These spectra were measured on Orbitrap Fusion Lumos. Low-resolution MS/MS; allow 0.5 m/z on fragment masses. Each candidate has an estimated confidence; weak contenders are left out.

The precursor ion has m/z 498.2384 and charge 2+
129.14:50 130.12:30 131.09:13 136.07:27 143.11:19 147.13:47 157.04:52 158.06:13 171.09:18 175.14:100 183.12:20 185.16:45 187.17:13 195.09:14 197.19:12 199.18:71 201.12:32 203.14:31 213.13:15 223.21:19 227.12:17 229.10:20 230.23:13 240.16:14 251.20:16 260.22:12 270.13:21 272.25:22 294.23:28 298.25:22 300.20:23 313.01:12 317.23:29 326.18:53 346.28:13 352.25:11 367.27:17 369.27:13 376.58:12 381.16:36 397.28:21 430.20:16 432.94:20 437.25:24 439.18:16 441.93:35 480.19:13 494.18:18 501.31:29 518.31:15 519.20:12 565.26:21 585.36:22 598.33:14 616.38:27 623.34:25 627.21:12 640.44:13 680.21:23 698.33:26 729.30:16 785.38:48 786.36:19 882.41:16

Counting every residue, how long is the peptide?
Peptide length = 9 residues.

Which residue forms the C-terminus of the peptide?
That is lysine (K).

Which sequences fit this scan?
SDLDAISM[Oxidation]K
Certainty: firm, 99%

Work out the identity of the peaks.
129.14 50 y1-18
130.12 30 ?
131.09 13 ?
136.07 27 ?
143.11 19 ?
147.13 47 y1
157.04 52 ?
158.06 13 ?
171.09 18 ?
175.14 100 a2
183.12 20 ?
185.16 45 b2-18
187.17 13 ?
195.09 14 ?
197.19 12 ?
199.18 71 ?
201.12 32 ?
203.14 31 b2
213.13 15 ?
223.21 19 ?
227.12 17 ?
229.10 20 ?
230.23 13 ?
240.16 14 ?
251.20 16 ?
260.22 12 ?
270.13 21 ?
272.25 22 ?
294.23 28 y2
298.25 22 b3-18
300.20 23 ?
313.01 12 ?
317.23 29 ?
326.18 53 ?
346.28 13 ?
352.25 11 ?
367.27 17 ?
369.27 13 ?
376.58 12 ?
381.16 36 y3
397.28 21 y7^2
430.20 16 ?
432.94 20 ?
437.25 24 ?
439.18 16 ?
441.93 35 ?
480.19 13 ?
494.18 18 y4
501.31 29 ?
518.31 15 ?
519.20 12 ?
565.26 21 y5
585.36 22 ?
598.33 14 ?
616.38 27 ?
623.34 25 ?
627.21 12 ?
640.44 13 ?
680.21 23 y6
698.33 26 ?
729.30 16 ?
785.38 48 ?
786.36 19 ?
882.41 16 ?

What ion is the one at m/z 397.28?
The ion y7^2 gives the peak at m/z 397.28; it corresponds to the last 7 residues (LDAISMK), charge 2+.

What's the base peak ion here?
m/z 175.14 is labelled a2, which refers to the first 2 residues (SD), charge 1+, minus CO.